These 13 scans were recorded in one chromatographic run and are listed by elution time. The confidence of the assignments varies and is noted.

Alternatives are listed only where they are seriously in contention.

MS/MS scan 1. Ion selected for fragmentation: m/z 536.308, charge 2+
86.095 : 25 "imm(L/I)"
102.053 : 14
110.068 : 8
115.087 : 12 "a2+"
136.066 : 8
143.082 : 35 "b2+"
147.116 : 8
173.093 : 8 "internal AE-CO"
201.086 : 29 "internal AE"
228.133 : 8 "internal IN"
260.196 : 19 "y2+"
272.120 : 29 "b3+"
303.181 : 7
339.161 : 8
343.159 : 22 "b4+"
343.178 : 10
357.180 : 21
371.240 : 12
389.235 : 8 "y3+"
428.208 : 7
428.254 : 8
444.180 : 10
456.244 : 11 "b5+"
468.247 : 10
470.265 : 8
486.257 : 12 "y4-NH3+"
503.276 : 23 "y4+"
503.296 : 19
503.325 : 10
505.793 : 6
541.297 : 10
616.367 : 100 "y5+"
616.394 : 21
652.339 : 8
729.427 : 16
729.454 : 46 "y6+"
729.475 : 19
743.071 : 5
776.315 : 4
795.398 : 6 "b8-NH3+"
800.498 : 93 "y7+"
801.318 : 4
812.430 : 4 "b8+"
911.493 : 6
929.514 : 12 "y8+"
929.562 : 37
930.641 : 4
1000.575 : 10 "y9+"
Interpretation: AAEAIINELK (prob. 99%)
Cleavages seen: 8 of 9
Measured neutral mass: 1070.601 Da

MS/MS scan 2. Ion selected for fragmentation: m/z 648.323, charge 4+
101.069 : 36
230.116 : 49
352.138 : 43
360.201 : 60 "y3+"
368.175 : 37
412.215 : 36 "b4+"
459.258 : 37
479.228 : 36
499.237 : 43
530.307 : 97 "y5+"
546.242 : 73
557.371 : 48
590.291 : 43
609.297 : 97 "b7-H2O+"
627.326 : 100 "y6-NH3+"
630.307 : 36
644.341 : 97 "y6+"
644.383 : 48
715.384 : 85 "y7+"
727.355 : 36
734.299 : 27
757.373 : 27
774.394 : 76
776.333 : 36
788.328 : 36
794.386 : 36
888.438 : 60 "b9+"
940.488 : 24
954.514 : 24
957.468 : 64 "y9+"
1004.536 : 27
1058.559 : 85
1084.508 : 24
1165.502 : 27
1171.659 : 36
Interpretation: NPISGSAFNSATGSQLTNQANAVQGR (prob. 90%)
Cleavages seen: 7 of 25
Measured neutral mass: 2589.263 Da

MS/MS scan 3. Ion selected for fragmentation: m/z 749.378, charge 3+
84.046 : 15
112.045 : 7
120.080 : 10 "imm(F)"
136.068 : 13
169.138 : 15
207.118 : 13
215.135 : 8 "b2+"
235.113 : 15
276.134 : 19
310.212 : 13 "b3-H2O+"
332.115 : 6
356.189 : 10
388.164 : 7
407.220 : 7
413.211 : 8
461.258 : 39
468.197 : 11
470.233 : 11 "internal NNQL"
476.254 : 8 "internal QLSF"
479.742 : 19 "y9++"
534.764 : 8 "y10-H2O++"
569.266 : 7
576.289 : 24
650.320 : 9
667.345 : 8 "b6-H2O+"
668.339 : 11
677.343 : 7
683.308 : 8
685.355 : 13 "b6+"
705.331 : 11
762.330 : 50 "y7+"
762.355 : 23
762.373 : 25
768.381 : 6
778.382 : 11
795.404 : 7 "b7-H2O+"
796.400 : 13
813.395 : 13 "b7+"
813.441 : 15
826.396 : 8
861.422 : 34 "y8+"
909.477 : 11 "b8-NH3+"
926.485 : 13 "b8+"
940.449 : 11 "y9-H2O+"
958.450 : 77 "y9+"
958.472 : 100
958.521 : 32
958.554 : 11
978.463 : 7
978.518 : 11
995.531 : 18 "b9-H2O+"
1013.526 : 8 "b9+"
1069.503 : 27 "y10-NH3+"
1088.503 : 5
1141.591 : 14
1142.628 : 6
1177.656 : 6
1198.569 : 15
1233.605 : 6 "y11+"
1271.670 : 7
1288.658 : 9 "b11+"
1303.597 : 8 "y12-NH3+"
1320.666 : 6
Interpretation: ITLENNQLSFQPVGEDAQSR (prob. 90%)
Cleavages seen: 8 of 19
Measured neutral mass: 2245.112 Da

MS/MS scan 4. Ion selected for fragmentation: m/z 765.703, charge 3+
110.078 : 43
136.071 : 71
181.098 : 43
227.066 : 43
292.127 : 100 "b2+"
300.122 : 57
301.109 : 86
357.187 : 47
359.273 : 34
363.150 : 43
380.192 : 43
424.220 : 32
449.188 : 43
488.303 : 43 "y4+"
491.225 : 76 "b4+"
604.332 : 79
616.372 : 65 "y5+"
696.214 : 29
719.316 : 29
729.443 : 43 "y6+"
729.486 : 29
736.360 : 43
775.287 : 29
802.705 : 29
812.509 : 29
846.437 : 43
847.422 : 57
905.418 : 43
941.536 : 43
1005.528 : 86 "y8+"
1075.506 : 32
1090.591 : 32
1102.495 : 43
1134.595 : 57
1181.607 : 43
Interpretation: YQAQIDQDAQEEM[Oxidation]IQEVLK (prob. 90%)
Cleavages seen: 6 of 18
Measured neutral mass: 2294.087 Da

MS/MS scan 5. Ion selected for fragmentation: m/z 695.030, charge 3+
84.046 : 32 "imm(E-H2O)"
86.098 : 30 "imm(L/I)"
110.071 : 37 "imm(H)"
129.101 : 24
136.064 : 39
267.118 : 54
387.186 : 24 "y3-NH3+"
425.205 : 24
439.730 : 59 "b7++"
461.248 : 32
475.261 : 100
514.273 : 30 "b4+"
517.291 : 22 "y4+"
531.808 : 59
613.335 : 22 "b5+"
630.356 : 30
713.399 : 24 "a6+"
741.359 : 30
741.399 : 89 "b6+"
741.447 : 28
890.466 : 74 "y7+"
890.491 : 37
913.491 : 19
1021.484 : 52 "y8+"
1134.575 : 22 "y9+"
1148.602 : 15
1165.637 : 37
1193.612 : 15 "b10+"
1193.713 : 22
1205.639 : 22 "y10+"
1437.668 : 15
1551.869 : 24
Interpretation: DRIEVQHALMPFELQEK (prob. 90%)
Cleavages seen: 8 of 16
Measured neutral mass: 2082.068 Da

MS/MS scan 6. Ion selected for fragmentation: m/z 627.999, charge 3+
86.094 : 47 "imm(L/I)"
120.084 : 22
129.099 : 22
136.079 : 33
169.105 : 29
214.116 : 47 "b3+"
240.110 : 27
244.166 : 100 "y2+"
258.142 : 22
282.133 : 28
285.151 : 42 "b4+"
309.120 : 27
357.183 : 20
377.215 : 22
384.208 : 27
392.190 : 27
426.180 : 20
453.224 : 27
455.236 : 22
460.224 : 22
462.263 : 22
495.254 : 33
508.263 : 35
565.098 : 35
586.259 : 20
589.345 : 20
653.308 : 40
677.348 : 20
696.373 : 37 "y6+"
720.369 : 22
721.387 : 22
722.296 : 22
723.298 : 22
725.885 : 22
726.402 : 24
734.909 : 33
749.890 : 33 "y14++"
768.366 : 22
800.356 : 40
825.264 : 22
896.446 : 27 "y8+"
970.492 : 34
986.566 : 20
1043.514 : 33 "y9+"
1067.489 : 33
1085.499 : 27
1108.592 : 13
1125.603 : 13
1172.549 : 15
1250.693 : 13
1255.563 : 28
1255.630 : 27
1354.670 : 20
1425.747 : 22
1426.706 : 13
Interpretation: AAAAVGIDGLFAETHVDPK (prob. 90%)
Cleavages seen: 7 of 18
Measured neutral mass: 1880.975 Da

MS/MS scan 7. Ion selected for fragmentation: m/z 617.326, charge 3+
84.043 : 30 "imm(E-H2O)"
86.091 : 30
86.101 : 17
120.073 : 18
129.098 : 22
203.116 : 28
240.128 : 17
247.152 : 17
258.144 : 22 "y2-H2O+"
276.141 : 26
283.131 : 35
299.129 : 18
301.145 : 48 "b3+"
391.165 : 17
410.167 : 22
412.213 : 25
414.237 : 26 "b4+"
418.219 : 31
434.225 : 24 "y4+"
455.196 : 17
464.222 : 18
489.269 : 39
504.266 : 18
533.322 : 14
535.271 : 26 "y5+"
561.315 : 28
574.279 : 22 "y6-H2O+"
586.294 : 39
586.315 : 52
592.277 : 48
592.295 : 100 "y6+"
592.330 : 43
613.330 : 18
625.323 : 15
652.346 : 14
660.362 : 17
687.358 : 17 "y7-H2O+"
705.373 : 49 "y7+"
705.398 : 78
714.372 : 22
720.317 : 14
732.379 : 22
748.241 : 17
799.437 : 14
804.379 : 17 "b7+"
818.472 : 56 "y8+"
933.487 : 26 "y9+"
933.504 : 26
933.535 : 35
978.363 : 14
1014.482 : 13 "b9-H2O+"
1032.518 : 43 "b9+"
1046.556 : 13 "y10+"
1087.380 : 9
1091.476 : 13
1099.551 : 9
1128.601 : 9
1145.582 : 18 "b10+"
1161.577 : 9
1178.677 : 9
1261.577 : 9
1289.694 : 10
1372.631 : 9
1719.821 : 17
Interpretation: ATQIFDQLDLIGTSAEK (prob. 99%)
Cleavages seen: 9 of 16
Measured neutral mass: 1848.956 Da

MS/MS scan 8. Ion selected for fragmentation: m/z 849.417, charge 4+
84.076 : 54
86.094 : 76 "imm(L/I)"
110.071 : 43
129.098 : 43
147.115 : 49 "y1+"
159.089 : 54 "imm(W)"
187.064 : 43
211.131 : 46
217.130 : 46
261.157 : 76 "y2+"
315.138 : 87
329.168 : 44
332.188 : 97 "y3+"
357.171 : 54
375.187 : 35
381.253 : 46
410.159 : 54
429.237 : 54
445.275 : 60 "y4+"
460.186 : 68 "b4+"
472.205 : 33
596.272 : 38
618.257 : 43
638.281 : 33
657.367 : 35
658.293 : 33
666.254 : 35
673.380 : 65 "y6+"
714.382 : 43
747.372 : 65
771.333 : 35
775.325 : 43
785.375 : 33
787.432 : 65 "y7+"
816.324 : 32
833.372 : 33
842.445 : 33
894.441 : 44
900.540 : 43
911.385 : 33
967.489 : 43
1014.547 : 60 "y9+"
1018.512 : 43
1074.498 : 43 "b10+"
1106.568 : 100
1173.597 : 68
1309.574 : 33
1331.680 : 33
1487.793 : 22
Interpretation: GELC[Carbamidomethyl]GEFPLAVWQTGSGTQTNM[Oxidation]NLNEVIANK (prob. 90%)
Cleavages seen: 9 of 30
Measured neutral mass: 3393.639 Da

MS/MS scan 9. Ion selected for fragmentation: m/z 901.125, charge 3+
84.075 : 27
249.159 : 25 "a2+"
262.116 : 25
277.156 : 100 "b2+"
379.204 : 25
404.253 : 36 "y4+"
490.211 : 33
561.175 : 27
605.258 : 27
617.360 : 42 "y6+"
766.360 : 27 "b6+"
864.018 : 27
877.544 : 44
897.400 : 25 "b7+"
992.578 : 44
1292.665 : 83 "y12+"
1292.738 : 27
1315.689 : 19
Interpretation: YILSEC[Carbamidomethyl]MASVGVVGNEDFINVSIGK (prob. 60%) or another sequence or form (prob. 40%)
Measured neutral mass: 2700.353 Da

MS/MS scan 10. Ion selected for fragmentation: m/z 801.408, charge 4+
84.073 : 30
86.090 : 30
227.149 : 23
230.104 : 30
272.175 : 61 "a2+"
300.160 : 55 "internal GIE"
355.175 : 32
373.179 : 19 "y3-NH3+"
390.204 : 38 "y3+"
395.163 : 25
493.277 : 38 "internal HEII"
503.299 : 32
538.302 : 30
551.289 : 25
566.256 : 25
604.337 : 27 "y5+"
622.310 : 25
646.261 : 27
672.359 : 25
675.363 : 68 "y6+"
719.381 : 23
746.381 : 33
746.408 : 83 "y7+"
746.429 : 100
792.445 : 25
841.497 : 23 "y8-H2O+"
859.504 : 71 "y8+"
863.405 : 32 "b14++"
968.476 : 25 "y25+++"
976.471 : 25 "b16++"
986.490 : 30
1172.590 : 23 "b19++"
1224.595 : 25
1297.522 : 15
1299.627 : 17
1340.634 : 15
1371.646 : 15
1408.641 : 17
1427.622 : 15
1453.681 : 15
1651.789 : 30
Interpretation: WLSDLC[Carbamidomethyl]KEQGIEHEIIYTQIAATINEK (prob. 55%) or WLSDLC[Carbamidomethyl]QEQGIEHEIIYTQIAATINEK (prob. 30%) or WLSDLC[Carbamidomethyl]QEQGIEHEIIYTKIAATINEK (prob. 5%)
Measured neutral mass: 3201.603 Da

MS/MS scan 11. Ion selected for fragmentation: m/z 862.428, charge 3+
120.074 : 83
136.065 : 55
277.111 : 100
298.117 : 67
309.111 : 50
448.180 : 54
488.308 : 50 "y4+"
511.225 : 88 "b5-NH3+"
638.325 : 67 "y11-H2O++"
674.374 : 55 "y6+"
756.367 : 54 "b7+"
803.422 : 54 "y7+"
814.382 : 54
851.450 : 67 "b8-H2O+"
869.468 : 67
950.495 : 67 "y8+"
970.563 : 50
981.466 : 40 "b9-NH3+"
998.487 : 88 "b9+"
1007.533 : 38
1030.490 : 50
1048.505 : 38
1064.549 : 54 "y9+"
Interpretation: QGNLDVELEFFQTNFEGEIIDK (prob. 90%)
Cleavages seen: 7 of 21
Measured neutral mass: 2584.262 Da

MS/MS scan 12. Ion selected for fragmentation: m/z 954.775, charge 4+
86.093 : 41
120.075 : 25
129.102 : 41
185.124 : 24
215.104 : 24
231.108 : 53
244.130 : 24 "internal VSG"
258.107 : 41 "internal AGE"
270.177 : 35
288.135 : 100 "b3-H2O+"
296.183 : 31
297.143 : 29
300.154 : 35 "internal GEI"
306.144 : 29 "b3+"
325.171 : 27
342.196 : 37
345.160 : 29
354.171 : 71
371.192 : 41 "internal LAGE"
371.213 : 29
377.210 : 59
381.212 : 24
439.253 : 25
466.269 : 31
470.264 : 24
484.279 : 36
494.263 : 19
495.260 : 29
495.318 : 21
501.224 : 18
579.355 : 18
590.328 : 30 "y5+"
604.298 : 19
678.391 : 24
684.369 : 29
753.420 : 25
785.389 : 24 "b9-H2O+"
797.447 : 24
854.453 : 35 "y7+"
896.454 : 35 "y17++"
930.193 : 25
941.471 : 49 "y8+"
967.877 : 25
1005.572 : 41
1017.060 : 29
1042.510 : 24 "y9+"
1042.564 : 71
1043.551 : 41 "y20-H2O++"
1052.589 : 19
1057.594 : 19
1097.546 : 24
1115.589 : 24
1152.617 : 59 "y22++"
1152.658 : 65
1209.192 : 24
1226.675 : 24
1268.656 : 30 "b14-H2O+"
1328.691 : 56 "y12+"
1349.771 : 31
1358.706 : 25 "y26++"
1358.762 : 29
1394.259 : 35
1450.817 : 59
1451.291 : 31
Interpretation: FTGVGGQGVLLAGEILAEAKIVSGGYGTKTSTYTSQVR (prob. 60%) or another sequence or form (prob. 40%)
Measured neutral mass: 3815.071 Da

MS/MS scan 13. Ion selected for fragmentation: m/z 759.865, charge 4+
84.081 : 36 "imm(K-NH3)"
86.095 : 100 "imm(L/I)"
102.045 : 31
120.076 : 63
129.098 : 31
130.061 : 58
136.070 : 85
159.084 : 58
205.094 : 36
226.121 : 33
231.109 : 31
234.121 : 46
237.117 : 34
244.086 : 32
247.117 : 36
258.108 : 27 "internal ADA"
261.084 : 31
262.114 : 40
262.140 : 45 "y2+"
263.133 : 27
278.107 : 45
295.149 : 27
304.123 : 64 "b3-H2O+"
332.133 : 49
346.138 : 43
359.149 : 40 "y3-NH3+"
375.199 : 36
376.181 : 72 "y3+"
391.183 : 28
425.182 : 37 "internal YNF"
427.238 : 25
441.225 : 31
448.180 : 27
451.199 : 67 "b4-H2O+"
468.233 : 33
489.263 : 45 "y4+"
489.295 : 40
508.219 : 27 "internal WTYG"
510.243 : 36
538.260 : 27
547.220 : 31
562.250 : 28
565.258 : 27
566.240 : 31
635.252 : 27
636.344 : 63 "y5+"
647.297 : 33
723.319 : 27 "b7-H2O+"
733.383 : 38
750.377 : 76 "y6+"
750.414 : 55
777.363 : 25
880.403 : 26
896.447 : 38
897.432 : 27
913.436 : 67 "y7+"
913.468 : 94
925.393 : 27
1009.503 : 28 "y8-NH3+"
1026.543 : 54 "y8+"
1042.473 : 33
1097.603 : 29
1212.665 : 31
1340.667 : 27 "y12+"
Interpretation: SSFFNSASDVWTYGFGADALYNFINDK (prob. 70%) or SSFFISASDVWTYGFGADALYNFINDK with an M+1 precursor (prob. 20%)
Measured neutral mass: 3035.431 Da

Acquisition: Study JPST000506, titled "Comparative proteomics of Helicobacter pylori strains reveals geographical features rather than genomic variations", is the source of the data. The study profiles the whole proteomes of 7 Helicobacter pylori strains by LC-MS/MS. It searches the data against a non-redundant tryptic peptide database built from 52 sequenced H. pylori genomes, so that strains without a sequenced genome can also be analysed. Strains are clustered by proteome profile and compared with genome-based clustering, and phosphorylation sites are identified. Conditions of this sample: organism: Helicobacter pylori. The digest was prepared with trypsin.